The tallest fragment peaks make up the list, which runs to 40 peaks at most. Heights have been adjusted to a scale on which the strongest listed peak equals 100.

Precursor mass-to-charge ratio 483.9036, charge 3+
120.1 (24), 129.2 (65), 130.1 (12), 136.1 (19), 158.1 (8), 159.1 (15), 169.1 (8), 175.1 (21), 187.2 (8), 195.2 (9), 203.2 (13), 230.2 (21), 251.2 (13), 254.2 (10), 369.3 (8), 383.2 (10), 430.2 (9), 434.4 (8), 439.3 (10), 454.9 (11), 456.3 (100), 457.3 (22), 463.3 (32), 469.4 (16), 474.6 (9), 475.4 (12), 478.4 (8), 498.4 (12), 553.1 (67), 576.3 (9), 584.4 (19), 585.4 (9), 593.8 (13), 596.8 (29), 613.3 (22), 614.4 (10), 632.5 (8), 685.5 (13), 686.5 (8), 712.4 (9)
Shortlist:
- WKYM[Oxidation]IVDEGHR [near certain, 99%]
Modifications: oxidation on M4 | Chemical formula: C65H96N18O18S | Calculated monoisotopic mass: 1448.6871 Da | Cleavages seen: 6 of 10
Marked peaks:
y5	613.3
y1	175.1
imm. Y	136.1
imm. W	159.1
y4	498.4
y5 isotope	614.4
y6	712.4
y10²⁺	632.5
y3	369.3

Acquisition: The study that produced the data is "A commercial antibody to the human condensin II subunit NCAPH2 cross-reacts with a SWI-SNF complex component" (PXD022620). In terms of species, the sample is from Homo sapiens. Sample conditions: extract: on-bead tryptic digest of immunoprecipitate; method: Orbitrap Fusion. The peptides result from digestion with trypsin. Precursors were fragmented using HCD. Fragment m/z values are accurate only to about 0.5.